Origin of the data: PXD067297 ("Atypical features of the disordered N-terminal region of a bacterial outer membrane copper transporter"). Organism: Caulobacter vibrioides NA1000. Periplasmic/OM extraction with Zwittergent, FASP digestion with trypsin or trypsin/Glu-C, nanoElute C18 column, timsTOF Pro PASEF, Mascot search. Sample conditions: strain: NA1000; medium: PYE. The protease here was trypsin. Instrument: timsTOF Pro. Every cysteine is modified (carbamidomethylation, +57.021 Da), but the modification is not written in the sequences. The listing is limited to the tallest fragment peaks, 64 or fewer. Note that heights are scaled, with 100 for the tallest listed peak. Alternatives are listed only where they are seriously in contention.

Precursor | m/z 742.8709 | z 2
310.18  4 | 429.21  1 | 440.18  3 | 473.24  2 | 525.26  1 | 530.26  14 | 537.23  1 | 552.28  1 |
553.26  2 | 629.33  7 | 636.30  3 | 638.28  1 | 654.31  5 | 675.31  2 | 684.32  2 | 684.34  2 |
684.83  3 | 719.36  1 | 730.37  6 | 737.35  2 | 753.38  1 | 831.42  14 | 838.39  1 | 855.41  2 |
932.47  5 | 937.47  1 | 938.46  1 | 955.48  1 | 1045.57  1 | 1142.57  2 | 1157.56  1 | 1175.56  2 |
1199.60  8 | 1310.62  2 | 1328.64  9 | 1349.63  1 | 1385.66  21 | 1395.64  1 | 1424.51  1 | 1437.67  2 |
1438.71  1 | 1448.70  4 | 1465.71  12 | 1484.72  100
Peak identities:
310.18 → y2
473.24 → y3
530.26 → y4
629.33 → y5
730.37 → y6
831.42 → y7
932.47 → y8
1142.57 → y10
1199.60 → y11
1328.64 → y12
1385.66 → y13
440.18 → b5
553.26 → b6
654.31 → b7
955.48 → b10
1175.56 → b12
1310.62 → y12-H2O
684.32 → y13-H2O++
636.30 → b7-H2O
737.35 → b8-H2O
838.39 → b9-H2O
937.47 → b10-H2O
525.26 → a6
1484.72 → p
684.83 → y13-H2O++ iso1
Best candidate: VGEGN[Ammonia-loss]LTTTVGYYK
Estimated confidence: 75%
Precursor neutral mass: 1483.727 Da